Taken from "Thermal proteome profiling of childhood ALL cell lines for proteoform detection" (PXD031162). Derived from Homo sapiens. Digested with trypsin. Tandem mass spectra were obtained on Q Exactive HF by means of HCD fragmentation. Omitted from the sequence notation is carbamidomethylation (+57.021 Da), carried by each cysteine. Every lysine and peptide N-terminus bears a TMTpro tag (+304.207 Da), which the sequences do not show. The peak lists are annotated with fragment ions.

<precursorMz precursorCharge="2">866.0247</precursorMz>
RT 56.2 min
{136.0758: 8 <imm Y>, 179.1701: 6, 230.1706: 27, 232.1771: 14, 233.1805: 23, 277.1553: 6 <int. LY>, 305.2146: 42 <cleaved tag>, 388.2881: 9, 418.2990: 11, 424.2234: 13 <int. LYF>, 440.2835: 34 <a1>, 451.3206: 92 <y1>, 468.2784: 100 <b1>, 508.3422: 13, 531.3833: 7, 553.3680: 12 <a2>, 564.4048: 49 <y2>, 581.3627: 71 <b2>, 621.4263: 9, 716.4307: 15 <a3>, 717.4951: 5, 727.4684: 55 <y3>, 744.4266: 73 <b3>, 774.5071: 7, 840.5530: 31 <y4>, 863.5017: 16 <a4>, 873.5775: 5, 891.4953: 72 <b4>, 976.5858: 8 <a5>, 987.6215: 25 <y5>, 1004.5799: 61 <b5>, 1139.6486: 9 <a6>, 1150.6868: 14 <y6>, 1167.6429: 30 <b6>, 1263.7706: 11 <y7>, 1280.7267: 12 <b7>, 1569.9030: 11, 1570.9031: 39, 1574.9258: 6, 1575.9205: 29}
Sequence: YLYFLYLK
P(correct): 99%
Also possible: none close
Calculated monoisotopic mass: 1730.0304 Da; Error: +2.6 ppm; Matched intensity: 79%; Cleavages seen: 7 of 7; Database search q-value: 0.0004; Protein match: Nucleolar protein 11 (NOL11, Q9H8H0); Location: 619-626